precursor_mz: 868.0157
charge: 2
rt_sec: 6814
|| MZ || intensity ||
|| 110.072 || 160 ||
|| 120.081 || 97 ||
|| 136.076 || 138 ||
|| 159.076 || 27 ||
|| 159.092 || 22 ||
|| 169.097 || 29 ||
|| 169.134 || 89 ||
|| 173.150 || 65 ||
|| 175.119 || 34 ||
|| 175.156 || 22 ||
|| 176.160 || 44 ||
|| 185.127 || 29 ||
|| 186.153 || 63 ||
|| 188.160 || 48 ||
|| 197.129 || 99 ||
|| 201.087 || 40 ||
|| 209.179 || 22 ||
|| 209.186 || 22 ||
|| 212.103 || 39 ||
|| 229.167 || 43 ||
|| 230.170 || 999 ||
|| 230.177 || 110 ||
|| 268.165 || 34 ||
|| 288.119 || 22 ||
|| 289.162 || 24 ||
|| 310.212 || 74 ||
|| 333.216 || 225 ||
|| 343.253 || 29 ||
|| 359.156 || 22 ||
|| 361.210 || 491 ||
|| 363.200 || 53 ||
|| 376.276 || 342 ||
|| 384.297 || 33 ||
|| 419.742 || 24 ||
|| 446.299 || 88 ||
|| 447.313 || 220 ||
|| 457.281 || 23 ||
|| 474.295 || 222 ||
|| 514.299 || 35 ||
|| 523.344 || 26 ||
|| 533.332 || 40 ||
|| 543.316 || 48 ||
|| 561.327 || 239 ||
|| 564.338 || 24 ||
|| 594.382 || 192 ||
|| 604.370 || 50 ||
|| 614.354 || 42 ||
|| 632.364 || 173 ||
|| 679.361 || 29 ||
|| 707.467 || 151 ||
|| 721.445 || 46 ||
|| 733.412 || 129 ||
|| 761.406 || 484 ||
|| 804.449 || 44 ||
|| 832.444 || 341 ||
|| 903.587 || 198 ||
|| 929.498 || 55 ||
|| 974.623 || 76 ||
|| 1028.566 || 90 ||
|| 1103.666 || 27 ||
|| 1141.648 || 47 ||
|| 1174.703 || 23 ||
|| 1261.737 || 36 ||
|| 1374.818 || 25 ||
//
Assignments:
376.28: y1 +K(tmt)
447.31: y2 +A
594.38: y3 +F
707.47: y4 +L
903.59: y6 +PV
974.62: y7 +A
1103.67: y8 +E
1174.70: y9 +A
1261.74: y10 +S
1374.82: y11 +I
361.21: b1 +(tmt)-M
474.30: b2 +I
561.33: b3 +S
632.36: b4 +A
761.41: b5 +E
832.44: b6 +A
929.50: b7 +P
1028.57: b8 +V
1141.65: b9 +L
543.32: b3-H2O
614.35: b4-H2O
333.22: a1
446.30: a2
533.33: a3
604.37: a4
733.41: a5
804.45: a6
159.08: int. SA
169.10: int. AP
169.13: int. PV-CO
197.13: int. PV
201.09: int. AE
268.17: int. APV
288.12: int. SAE
310.21: int. PVL
359.16: int. SAEA
457.28: int. PVLF
120.08: immonium F
230.17: cleaved tag
Match: (tmt)-MISAEAPVLFAK(tmt)
Estimated confidence: 0.99
Theoretical neutral mass: 1734.0156 Da
Intensity explained: 83%
Cleavages seen: 11 of 11
Source protein: Nuclear transcription factor Y subunit gamma (NFYC, Q13952)
Residues: 60-71
Taxon: Homo sapiens
Precursor neutral mass: 1734.017 Da
Order taken from the database: none

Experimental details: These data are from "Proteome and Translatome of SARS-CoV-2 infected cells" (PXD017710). Material from Homo sapiens was analysed. Experimental condition: run type: fraction series; material: cells; fraction: 7. Digestion protease: trypsin. MS instrument: Q Exactive HF | fragmentation: HCD.